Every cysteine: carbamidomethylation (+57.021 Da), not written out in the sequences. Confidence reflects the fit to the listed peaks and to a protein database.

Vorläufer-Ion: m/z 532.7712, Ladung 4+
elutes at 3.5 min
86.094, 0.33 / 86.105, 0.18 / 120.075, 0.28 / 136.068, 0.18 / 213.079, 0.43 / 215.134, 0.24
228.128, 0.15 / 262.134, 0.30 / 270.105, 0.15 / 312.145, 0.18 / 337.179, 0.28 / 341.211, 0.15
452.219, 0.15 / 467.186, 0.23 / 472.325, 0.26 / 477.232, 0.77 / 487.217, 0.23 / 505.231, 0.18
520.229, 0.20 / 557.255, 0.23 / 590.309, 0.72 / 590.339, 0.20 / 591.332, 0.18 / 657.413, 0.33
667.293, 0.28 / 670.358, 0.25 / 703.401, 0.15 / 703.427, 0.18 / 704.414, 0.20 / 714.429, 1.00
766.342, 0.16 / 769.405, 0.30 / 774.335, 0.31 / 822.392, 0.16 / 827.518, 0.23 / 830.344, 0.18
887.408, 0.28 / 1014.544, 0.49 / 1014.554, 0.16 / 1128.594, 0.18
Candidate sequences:
* ELFDPN[Deamidated]GILNPDVIITNDK | 60%
* ELFDPN[Deamidated]GLLNPDVIITNDK | 25%
Mass alone cannot separate the I and L versions.
Measured neutral mass: 2127.056 Da
Peak assignments (first sequence):
477.232 → y4
487.217 → b4-H2O
505.231 → b4
703.401 → y6
774.335 → b7
887.408 → b8
1014.544 → y9
1128.594 → y10

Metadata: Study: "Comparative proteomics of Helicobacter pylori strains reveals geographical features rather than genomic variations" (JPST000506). Experimental condition: organism: Helicobacter pylori. Digestion of the proteins employed trypsin.